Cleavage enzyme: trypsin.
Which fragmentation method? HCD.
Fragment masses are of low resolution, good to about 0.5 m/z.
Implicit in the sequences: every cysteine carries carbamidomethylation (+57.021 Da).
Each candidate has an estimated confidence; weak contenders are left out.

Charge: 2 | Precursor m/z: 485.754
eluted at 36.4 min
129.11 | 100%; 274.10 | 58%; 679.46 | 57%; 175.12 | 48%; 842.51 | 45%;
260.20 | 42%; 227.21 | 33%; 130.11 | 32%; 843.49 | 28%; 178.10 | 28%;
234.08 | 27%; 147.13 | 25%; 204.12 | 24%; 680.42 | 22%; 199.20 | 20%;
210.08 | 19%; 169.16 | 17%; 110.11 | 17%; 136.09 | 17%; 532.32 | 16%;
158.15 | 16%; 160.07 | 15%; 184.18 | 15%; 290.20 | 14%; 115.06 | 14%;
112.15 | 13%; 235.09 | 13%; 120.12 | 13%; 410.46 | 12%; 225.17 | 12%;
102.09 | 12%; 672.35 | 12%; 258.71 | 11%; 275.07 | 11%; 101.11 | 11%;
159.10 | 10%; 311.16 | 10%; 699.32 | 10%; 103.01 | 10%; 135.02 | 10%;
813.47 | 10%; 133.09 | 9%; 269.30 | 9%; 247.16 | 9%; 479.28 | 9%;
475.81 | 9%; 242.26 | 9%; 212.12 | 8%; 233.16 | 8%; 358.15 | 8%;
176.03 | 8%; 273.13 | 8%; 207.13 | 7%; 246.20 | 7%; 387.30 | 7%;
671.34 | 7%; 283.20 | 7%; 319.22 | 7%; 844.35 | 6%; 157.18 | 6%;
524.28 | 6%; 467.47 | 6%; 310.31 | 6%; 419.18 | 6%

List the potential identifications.
KYFLEDR, 99%

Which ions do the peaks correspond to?
175.12 y1 | 290.20 y2 | 419.18 y3 | 532.32 y4 | 679.46 y5 | 842.51 y6 | 157.18 y1-H2O | 158.15 y1-NH3 | 273.13 y2-NH3 | 101.11 a1 | 524.28 a4 | 120.12 imm. F | 136.09 imm. Y | 680.42 y5+i | 843.49 y6+i

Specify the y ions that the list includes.
y1, y2, y3, y4, y5 and y6.

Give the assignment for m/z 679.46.
mz=679.46; ion=y5; description=the last 5 residues (FLEDR), charge 1+

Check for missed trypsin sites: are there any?
1 skipped, after K1.